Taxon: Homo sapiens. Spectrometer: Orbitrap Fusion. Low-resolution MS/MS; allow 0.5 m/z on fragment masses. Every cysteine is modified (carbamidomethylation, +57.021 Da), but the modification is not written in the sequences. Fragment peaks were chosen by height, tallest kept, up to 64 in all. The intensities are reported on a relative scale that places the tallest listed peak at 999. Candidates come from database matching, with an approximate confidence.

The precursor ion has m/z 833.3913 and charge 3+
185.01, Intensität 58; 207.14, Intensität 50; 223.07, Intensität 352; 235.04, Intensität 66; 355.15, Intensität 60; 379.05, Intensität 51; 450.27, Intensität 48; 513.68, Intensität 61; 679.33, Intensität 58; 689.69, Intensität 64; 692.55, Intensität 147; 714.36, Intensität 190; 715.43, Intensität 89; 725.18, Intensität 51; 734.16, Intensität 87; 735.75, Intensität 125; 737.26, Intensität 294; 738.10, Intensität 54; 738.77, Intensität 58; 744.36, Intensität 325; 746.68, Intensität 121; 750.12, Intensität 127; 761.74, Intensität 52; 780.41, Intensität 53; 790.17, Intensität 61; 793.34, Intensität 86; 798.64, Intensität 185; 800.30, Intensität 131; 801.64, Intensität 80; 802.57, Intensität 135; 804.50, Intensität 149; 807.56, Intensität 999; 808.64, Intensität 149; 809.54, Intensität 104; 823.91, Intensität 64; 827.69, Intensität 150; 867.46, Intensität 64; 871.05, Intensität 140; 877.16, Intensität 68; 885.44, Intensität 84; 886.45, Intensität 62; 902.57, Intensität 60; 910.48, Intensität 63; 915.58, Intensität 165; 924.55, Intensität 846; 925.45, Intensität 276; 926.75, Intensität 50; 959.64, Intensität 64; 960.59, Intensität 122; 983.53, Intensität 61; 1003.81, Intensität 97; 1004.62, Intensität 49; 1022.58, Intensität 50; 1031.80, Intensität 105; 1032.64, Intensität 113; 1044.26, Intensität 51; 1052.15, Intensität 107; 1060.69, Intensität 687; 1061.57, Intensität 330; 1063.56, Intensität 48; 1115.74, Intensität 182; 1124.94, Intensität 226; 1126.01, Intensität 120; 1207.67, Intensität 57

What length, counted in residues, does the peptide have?
23 amino acid residues.

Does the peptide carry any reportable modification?
Yes. Modification(s): a heavy SILAC label on R13 and a heavy SILAC label on R23.

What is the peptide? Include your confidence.
1) SYQGGSAPHPSGR[+10.0083]PTHHGYSQNR[+10.0083] - 99%

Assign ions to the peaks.
185.01: y1+ | 223.07: a2+ | 379.05: b3+ | 734.16: y6+ or b21+++ | 750.12: y21+++ or y13-H2O++ | 798.64: y14-H2O++ or y22-H2O+++ | 804.50: y22+++ | 807.56: y14++ | 827.69: parent-H2O+++ | 885.44: b9+ | 902.57: b18-H2O++ | 915.58: y16-H2O++ | 924.55: y16++ | 1003.81: y18++ | 1031.80: y19++ | 1060.69: y20++ | 1115.74: y21-H2O++ | 1124.94: y21++

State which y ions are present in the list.
y1, y14, y16, y18, y19, y20, y21 and y22.